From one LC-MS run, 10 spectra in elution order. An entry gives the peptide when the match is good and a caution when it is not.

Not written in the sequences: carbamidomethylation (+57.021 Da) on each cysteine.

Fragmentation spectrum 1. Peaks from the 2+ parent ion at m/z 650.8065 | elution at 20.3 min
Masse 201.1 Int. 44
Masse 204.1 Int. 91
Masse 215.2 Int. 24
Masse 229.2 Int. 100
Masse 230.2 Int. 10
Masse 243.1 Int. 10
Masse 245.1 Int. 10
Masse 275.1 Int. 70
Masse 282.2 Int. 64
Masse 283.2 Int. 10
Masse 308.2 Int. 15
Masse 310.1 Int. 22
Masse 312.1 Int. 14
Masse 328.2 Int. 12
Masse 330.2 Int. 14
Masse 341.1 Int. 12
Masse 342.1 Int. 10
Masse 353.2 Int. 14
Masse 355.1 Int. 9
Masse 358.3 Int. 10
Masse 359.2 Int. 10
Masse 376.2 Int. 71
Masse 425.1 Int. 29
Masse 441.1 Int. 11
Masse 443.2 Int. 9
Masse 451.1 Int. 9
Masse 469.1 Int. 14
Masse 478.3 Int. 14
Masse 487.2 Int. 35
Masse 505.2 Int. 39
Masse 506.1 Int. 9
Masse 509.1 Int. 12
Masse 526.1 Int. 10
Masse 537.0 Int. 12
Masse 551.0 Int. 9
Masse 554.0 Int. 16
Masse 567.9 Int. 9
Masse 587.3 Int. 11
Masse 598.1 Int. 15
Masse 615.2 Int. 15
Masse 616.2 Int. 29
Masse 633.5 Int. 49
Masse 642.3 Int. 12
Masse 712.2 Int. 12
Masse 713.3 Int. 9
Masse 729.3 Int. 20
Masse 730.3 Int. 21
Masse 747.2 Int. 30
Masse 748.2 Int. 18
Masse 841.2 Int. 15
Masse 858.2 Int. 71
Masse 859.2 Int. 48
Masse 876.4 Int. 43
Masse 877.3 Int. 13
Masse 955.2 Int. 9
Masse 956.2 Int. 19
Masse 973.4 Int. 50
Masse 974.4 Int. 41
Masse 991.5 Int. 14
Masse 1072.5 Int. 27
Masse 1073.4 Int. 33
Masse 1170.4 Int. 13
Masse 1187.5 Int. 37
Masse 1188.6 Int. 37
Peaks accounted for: 201.1 is a2+, 204.1 is y2+, 229.2 is b2+, 275.1 is y3+, 310.1 is b3-H2O+, 328.2 is b3+, 359.2 is y4-NH3+, 376.2 is y4+, 425.1 is b4+, 487.2 is y9++ or y5-H2O+, 505.2 is y5+, 506.1 is y5+ M+1, 633.5 is y6+, 729.3 is y7-H2O+, 730.3 is y7-NH3+, 876.4 is y8+, 877.3 is y8+ M+1, 973.4 is y9+, 1072.5 is y10+, 1170.4 is y11-NH3+, 1187.5 is y11+
Top hit: IDVD(-18.01)ENQETAGK
Probability correct: 0.60
Other candidates: IDVDE(-18.01)NQETAGK, 0.20
Species: Bacillus subtilis

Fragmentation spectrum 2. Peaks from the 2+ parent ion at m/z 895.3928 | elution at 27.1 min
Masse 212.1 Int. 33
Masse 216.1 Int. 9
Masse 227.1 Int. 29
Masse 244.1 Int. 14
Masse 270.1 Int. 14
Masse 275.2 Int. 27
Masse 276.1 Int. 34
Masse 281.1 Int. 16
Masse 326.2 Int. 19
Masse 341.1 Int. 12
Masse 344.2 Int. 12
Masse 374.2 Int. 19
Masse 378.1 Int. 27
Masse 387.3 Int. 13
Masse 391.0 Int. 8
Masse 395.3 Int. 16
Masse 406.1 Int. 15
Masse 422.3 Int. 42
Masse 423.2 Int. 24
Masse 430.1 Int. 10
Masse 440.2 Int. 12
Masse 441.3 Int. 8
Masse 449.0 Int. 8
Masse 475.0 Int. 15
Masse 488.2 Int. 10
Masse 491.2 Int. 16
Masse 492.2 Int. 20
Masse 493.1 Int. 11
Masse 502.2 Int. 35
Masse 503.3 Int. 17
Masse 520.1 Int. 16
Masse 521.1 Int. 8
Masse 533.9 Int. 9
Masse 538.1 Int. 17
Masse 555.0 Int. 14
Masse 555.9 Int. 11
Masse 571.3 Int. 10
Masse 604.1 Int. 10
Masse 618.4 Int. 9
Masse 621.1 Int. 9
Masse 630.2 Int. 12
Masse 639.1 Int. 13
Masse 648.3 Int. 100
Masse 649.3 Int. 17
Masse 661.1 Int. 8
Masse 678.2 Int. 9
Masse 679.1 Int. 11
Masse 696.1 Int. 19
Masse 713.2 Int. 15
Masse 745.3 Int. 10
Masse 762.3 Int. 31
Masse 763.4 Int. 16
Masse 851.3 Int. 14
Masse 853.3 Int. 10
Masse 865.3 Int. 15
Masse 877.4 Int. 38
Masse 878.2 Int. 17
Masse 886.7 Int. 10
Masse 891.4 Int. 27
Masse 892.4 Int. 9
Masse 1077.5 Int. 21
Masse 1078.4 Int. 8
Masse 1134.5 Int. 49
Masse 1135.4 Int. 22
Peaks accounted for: 212.1 is b3+, 275.2 is y2+, 326.2 is b4+, 422.3 is y3+, 440.2 is b5+, 538.1 is b6-NH3+, 555.0 is b6+, 618.4 is y10++, 639.1 is b7-NH3+, 648.3 is y5+, 649.3 is y5+ M+1, 713.2 is b8+, 762.3 is y6+, 763.4 is y6+ M+1, 891.4 is y7+, 892.4 is y7+ M+1, 1077.5 is y8+, 1078.4 is y8+ M+1, 1134.5 is y9+, 1135.4 is y9+ M+1
Top hit: D(-18.01)GGNNDTGWENPEFKK
Probability correct: 0.70
Other candidates: DGGNND(-18.01)TGWENPEFKK, 0.10
Species: Bacillus subtilis

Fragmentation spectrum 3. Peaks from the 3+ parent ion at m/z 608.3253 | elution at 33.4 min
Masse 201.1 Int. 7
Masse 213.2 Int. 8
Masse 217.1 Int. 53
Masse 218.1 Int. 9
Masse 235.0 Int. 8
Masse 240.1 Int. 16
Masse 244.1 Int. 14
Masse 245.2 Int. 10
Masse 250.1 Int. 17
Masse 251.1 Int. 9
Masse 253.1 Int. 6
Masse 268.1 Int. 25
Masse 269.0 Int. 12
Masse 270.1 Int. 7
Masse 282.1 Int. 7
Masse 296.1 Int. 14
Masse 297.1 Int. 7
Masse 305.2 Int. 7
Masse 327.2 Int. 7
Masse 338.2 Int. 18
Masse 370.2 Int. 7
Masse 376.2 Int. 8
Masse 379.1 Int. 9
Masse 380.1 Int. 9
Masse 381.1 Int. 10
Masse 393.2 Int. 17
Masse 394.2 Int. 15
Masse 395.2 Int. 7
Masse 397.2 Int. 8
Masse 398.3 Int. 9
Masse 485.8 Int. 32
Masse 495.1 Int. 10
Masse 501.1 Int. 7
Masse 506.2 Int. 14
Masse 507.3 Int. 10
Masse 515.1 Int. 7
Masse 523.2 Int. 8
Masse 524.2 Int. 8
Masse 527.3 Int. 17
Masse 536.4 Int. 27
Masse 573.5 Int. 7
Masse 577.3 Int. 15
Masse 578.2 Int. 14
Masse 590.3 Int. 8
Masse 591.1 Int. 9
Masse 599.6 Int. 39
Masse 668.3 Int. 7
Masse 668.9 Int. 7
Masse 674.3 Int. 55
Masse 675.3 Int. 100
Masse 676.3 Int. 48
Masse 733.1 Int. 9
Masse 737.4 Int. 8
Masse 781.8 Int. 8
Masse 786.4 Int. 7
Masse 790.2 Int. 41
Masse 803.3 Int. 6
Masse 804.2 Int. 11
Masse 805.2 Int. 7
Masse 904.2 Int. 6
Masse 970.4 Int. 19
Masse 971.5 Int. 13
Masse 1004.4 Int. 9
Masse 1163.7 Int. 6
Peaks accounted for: no ion series assigned
Top hit: no peptide assigned

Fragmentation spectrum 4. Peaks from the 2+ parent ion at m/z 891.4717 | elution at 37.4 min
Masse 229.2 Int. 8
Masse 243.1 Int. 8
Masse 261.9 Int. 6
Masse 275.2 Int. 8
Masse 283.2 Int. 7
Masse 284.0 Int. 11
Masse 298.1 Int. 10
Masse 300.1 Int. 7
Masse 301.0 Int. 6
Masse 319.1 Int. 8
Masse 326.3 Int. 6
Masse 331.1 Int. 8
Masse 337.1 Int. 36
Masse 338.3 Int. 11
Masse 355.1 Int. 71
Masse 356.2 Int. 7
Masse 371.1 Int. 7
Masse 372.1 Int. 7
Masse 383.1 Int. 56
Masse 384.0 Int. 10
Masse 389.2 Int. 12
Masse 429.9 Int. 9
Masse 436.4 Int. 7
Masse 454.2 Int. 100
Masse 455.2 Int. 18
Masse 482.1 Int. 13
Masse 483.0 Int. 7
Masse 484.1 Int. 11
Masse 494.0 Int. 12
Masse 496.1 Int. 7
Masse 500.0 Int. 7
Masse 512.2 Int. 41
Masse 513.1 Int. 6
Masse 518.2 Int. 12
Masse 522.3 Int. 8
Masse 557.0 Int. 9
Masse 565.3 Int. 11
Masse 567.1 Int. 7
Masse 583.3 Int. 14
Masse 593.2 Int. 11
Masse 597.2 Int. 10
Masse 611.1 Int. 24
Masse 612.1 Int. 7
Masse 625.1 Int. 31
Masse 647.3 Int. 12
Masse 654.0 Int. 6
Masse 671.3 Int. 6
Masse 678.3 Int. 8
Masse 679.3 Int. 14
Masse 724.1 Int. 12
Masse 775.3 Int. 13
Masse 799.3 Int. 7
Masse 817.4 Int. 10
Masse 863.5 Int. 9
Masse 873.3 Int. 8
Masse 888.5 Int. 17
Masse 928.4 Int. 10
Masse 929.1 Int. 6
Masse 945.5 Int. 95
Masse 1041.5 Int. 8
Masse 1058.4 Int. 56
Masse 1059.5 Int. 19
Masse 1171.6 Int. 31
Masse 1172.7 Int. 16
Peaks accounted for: 275.2 is y2+, 355.1 is a4+, 383.1 is b4+, 384.0 is b4+ M+1, 389.2 is y3+, 454.2 is a5+, 482.1 is b5+, 518.2 is y4+, 593.2 is b6-H2O+, 611.1 is b6+, 612.1 is b6+ M+1, 647.3 is y5+, 775.3 is y6+, 888.5 is y7+, 928.4 is y8-NH3+, 945.5 is y8+, 1041.5 is y9-NH3+, 1058.4 is y9+, 1059.5 is y9+ M+1, 1171.6 is y10+, 1172.7 is y10+ M+1
Top hit: VGD(-18.01)EVEIIGLQEENKK
Probability correct: 0.50
Other candidates: VGDE(-18.01)VEIIGLQEENKK, 0.30

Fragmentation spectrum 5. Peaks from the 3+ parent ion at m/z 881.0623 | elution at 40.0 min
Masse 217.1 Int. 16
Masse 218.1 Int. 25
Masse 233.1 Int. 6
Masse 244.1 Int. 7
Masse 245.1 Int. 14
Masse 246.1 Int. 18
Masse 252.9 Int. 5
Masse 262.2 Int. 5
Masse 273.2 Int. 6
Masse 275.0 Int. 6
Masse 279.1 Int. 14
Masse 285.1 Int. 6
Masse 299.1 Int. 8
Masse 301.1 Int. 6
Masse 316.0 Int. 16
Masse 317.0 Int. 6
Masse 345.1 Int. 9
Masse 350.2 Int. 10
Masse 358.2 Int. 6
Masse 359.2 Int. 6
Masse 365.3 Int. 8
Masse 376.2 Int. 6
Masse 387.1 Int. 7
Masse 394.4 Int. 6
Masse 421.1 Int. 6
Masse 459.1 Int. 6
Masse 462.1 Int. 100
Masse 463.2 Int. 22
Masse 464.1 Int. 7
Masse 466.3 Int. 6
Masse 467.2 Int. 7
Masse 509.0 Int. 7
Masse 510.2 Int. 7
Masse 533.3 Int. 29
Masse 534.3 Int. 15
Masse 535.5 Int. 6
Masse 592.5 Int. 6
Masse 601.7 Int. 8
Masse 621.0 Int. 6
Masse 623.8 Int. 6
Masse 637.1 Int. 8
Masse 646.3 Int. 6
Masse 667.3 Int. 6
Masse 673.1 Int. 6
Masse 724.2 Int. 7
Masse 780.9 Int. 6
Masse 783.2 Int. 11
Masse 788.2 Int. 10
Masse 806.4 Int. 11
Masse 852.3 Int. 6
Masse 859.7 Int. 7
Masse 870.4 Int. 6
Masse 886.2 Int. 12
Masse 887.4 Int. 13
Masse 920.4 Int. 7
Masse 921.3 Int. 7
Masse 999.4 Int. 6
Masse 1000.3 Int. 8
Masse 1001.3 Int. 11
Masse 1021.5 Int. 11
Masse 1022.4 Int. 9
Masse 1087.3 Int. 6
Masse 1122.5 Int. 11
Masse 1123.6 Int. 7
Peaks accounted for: 218.1 is y2+, 279.1 is b2+, 350.2 is b3+, 365.3 is y3+, 421.1 is b4+, 462.1 is y4+, 463.2 is y4+ M+1, 533.3 is y5+, 788.2 is b7+, 806.4 is y7+, 870.4 is b8-NH3+, 887.4 is b8+, 920.4 is y8+, 1000.3 is b9+, 1021.5 is y9+, 1122.5 is y10+, 1123.6 is y10+ M+1
Top hit: YDAAN(+0.98)HDVISNASCTTNCLAPFAK
Probability correct: 0.90
Other candidates: none
Modifications: deamidation on N5
Precursor mass error: +2.5 ppm
Species: Bacillus subtilis
Residues the ladder does not order: Y1-D2, N5-D7, S10-C14, C18-L19, A23-K24

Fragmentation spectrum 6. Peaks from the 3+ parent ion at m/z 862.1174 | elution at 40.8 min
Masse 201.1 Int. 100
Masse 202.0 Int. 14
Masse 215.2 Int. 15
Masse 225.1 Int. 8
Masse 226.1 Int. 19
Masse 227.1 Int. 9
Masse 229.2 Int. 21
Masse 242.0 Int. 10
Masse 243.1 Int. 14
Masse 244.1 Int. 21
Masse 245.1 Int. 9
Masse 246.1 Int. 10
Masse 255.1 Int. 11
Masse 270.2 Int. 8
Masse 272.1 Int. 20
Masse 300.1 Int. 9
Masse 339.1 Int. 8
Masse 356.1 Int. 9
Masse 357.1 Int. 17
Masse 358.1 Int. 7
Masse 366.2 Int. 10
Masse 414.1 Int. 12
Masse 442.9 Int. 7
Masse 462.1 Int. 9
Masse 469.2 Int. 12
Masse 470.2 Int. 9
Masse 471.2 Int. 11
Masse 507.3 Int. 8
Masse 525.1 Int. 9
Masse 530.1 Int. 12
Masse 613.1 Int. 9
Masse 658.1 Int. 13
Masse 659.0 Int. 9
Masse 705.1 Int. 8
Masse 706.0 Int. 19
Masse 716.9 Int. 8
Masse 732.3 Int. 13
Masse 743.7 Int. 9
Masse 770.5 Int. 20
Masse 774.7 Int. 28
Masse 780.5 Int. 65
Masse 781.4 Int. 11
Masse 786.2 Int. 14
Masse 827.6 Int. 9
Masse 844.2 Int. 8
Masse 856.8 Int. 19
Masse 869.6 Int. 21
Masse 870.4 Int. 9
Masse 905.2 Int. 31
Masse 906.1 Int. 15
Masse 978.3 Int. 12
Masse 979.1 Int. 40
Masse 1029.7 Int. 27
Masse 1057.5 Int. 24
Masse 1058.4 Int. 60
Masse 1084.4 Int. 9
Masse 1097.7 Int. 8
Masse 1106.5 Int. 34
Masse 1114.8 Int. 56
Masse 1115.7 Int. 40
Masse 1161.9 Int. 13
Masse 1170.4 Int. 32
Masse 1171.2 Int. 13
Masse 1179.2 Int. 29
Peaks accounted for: 201.1 is a2+, 229.2 is b2+, 255.1 is y2-NH3+, 272.1 is y2+, 339.1 is b3-H2O+, 357.1 is b3+, 471.2 is b4+, 613.1 is y10++, 706.0 is y11++, 770.5 is y12++, 869.6 is y13++, 905.2 is y14++, 1057.5 is y17++, 1114.8 is y18++
Top hit: DIQNGTFAK(+70.04)EWIVENQVNRPR
Probability correct: 0.90
Other candidates: none
Modifications: butyrylation on K9
Precursor mass error: +4.2 ppm
Species: Bacillus subtilis
Residues the ladder does not order: D1-I2, G5-F7, I12-R19, P20-R21

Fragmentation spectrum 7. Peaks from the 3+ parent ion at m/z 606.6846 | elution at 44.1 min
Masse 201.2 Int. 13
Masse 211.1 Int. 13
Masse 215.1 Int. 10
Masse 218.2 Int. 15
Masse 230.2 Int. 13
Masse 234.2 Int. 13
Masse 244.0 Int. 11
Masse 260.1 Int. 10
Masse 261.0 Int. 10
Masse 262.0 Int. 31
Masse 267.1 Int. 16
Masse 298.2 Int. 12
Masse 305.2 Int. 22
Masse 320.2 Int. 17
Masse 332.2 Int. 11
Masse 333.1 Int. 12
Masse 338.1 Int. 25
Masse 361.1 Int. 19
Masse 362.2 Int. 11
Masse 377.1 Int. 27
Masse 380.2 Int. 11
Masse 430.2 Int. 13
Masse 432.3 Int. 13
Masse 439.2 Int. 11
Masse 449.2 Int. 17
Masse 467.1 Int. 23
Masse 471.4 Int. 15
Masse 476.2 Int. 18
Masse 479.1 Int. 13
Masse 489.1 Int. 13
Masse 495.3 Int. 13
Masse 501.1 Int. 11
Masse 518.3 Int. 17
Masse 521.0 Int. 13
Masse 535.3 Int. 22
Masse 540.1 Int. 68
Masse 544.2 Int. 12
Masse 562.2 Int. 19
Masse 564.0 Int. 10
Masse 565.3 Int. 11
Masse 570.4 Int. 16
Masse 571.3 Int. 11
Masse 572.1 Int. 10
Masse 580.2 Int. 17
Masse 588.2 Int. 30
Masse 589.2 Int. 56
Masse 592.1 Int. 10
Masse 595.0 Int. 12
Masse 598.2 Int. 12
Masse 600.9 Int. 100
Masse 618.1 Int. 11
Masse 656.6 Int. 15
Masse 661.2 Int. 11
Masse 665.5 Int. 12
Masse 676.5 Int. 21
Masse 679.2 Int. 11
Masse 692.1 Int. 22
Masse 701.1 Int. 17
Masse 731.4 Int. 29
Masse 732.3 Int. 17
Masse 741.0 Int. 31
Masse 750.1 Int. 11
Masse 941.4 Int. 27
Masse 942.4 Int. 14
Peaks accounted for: 234.2 is b4++, 305.2 is y3+, 338.1 is b3+, 439.2 is b7++ or a4+, 467.1 is b4+, 471.4 is y9++, 540.1 is y14+++, 544.2 is b9++, 562.2 is b5-H2O+, 570.4 is y10++, 580.2 is b5+, 618.1 is y6+, 661.2 is b6-H2O+, 665.5 is b11++, 676.5 is y12++, 701.1 is b12++, 731.4 is y7+, 732.3 is y7+ M+1, 741.0 is y13++, 941.4 is y9+, 942.4 is y9+ M+1
Top hit: EAHELVK(+70.04)PILEAISAK
Probability correct: 0.85
Other candidates: none
Modifications: butyrylation on K7
Precursor mass error: +1.2 ppm
Species: Bacillus subtilis
Residues the ladder does not order: E1-A2, P8-I9, S14-K16

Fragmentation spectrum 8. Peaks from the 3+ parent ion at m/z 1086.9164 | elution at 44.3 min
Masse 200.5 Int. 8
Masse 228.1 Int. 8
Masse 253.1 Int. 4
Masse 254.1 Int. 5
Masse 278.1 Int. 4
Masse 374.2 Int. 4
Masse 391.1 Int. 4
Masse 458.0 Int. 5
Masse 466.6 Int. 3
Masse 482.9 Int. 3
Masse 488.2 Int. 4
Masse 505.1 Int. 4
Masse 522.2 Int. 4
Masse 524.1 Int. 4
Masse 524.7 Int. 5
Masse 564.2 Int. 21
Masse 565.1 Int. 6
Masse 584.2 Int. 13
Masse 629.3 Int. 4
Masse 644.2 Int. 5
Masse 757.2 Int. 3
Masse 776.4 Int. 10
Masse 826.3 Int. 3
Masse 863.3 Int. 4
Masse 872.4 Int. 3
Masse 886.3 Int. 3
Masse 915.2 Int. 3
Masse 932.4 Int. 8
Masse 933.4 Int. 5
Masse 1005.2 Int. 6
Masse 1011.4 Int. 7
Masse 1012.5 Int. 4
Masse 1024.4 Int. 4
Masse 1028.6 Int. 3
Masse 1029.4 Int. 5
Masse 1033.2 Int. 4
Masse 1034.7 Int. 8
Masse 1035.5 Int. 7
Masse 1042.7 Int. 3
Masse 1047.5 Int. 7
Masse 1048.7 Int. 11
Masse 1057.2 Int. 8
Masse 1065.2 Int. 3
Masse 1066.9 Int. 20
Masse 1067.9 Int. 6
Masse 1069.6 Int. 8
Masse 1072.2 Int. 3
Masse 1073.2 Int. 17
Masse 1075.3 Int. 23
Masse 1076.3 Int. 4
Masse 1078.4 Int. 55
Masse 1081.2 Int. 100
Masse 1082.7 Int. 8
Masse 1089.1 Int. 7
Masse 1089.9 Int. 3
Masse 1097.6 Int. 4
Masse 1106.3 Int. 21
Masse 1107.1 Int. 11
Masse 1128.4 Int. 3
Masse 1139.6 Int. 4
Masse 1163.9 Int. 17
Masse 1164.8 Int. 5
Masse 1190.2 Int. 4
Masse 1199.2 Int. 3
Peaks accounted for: 228.1 is b2+, 391.1 is b3+, 488.2 is b4-NH3+, 505.1 is b4+, 564.2 is y4+, 565.1 is y4+ M+1, 776.4 is y6+, 863.3 is b7+, 932.4 is y7+, 1047.5 is y8+, 1048.7 is b18++, 1106.3 is b19++, 1163.9 is b20++
Top hit: NIYNMQVVTIPTNRPVVRDDRPDLIYR via the M+1 peak
Probability correct: 0.90
Other candidates: none
Modifications: none
Species: Bacillus subtilis
Residues the ladder does not order: N1-I2, M5-V7, V8-R18, P22-D23, L24-R27

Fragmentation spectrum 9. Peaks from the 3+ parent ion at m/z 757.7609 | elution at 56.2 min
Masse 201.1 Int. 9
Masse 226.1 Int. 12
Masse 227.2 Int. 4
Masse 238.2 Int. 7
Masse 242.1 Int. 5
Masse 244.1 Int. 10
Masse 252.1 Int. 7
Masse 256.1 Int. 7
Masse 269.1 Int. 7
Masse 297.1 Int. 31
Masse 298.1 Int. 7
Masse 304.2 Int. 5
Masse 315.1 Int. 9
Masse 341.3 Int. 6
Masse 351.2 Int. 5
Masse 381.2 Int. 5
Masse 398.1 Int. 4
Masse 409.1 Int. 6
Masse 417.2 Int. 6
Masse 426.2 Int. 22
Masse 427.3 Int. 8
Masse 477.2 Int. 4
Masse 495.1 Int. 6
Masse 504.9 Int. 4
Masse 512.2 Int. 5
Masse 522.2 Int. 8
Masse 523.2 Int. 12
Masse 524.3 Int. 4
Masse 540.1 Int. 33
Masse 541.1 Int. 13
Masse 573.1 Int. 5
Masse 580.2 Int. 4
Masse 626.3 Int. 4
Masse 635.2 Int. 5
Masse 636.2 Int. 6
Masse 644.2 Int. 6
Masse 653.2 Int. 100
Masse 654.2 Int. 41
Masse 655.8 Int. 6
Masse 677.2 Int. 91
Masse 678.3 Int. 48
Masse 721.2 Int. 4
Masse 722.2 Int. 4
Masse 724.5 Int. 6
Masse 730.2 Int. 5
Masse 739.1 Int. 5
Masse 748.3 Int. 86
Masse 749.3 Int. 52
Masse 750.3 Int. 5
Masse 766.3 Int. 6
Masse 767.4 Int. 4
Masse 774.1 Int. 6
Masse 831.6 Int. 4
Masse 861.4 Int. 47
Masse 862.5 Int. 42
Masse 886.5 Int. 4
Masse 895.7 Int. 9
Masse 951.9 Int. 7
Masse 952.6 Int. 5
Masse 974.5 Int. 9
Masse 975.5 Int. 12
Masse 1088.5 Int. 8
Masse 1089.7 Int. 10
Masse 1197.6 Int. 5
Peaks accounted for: 238.2 is b3-H2O+, 256.1 is b3+, 351.2 is b4-H2O+, 644.2 is y5+, 724.5 is y11++, 774.1 is y12++, 831.6 is y13++, 895.7 is y14++, 951.9 is y15++, 1197.6 is y9+
Top hit: GPTLIQDVHLLEK(+70.04)LAHFNR
Probability correct: 0.30
Other candidates: none

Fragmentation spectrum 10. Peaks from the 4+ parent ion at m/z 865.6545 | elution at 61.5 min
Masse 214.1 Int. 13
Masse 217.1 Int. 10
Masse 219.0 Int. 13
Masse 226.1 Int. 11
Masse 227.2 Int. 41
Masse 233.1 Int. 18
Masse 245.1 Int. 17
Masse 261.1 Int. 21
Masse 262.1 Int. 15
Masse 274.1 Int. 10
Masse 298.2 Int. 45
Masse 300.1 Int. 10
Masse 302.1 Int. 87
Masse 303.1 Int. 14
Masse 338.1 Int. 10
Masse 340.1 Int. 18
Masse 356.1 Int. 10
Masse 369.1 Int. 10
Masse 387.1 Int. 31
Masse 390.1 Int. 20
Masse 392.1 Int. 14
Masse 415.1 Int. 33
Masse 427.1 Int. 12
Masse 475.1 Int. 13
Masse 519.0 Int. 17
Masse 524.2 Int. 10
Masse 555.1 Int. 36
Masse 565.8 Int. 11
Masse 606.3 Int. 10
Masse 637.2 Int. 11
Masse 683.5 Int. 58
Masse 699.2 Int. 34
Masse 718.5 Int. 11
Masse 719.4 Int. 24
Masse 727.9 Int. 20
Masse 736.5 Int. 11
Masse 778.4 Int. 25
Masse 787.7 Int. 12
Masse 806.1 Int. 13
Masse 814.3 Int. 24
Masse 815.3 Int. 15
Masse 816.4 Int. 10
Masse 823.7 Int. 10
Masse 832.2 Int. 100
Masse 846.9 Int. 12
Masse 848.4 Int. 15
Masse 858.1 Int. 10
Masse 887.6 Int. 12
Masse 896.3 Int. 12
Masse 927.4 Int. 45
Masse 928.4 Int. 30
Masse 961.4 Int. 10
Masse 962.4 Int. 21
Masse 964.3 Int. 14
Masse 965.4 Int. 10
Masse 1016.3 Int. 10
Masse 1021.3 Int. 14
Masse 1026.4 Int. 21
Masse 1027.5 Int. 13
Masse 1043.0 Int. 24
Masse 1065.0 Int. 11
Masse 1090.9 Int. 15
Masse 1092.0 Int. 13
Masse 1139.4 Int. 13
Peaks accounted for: 214.1 is y3++, 274.1 is a3+, 302.1 is b3+, 415.1 is b4+, 427.1 is y3+, 555.1 is y4+, 683.5 is y12++, 699.2 is y6+, 778.4 is a7+, 814.3 is y7+, 815.3 is y7+ M+1, 832.2 is y15++, 896.3 is y16++, 927.4 is y8+, 928.4 is y8+ M+1, 961.4 is y17++, 1026.4 is y9+, 1027.5 is y9+ M+1, 1043.0 is y18++, 1090.9 is y19++, 1139.4 is y10+
Top hit: N(+0.98)GEIPFFTGIDSPYEEPEAPELVLDSGQHDR
Probability correct: 0.95
Other candidates: none
Modifications: deamidation on N1
Precursor mass error: +2.9 ppm
Species: Bacillus subtilis
Residues the ladder does not order: N1-E3, P5-S12, P17-A19, P20-E21, S26-G27, H29-R31

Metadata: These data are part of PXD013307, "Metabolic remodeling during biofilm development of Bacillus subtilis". Source organism: Bacillus subtilis subsp. subtilis NCIB 3610 = ATCC 6051 = DSM 10. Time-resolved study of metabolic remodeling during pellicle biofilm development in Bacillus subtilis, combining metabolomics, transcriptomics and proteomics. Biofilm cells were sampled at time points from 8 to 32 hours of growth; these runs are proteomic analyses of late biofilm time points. Proteins were cut into peptides with trypsin. Fragmentation used: HCD. Low-resolution MS/MS; allow 0.5 m/z on fragment masses.